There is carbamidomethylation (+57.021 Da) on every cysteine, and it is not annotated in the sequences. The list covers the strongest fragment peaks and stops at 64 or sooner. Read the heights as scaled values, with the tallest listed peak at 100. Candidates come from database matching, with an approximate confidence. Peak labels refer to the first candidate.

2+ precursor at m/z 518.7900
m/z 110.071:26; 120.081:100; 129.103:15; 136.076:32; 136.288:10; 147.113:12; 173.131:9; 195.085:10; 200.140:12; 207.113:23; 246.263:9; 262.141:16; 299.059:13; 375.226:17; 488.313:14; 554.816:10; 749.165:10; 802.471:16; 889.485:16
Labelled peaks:
* 120.081 = F immonium
* 129.103 = y1-H2O
* 147.113 = y1
* 207.113 = a2
* 262.141 = y2
* 375.226 = y3
* 488.313 = y4
* 802.471 = y7
Peptide call: FSNSILLDK (prob. 0.99)
PTMs: none; Elemental formula: C47H77N11O15; Share of listed intensity explained: 58%; Cleavages seen: 5 of 8; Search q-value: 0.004; Observed mass: 1035.565 Da; Residues whose order the peaks leave open: F1-S2, N3-I5

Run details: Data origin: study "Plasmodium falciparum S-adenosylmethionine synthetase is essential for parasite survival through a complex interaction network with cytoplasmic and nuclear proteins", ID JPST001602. The sample: organism: Plasmodium falciparum; strain: NF54; extract: streptavidin pull-down of biotinylated proteins; method: nanoLC-MS/MS Orbitrap Exploris 480 DDA positive mode. Proteins were cut into peptides with trypsin. Peptide fragmentation: HCD.